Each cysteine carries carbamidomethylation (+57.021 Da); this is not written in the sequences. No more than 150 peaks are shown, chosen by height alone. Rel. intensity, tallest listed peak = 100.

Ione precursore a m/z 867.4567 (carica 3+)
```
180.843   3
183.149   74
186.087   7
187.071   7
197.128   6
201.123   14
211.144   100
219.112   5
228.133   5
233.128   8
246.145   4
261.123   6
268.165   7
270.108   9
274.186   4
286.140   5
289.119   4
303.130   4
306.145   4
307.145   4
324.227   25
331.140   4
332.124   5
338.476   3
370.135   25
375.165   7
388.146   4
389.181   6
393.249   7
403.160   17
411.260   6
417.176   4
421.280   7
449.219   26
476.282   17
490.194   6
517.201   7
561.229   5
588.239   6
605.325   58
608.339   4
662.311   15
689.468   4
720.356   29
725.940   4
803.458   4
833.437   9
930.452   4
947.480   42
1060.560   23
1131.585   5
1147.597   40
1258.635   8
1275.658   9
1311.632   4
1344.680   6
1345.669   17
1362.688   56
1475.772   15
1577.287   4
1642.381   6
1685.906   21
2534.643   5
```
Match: DANSFAVPIPLISQSLNLDETTVR
Confidence: 99%
Calculated mass: 2599.3493 Da | Intensity explained: 78% | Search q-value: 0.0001 | Residues whose order the peaks leave open: D1-A2, N3-S4, F5-I9, P10-L11, V23-R24
Fragment assignments: 183.149 -> int PI-CO, 186.087 -> int AN, 187.071 -> b2, 197.128 -> int VP, 201.123 -> int IS, 211.144 -> int PI, 219.112 -> int FA, 228.133 -> int LN, 268.165 -> int AVP, 274.186 -> y2, 303.130 -> int SQS, 306.145 -> int SFA, 324.227 -> int IPL, 370.135 -> b4-H2O, 388.146 -> b4, 411.260 -> int PLIS, 421.280 -> int PIPL, 476.282 -> y4, 517.201 -> b5-H2O, 588.239 -> b6-H2O, 605.325 -> y5, 720.356 -> y6, 833.437 -> y7, 930.452 -> y8-NH3, 947.480 -> y8, 1060.560 -> y9, 1147.597 -> y10, 1258.635 -> y11-NH3, 1275.658 -> y11, 1344.680 -> y12-H2O, 1345.669 -> y12-NH3, 1362.688 -> y12, 1475.772 -> y13, 1685.906 -> y15

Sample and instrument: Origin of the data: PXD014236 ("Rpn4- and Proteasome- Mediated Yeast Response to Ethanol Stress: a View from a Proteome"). The sample originates from Saccharomyces cerevisiae. The sample: medium: YPD. Digested with trypsin. Mass spectrometer: Q Exactive HF.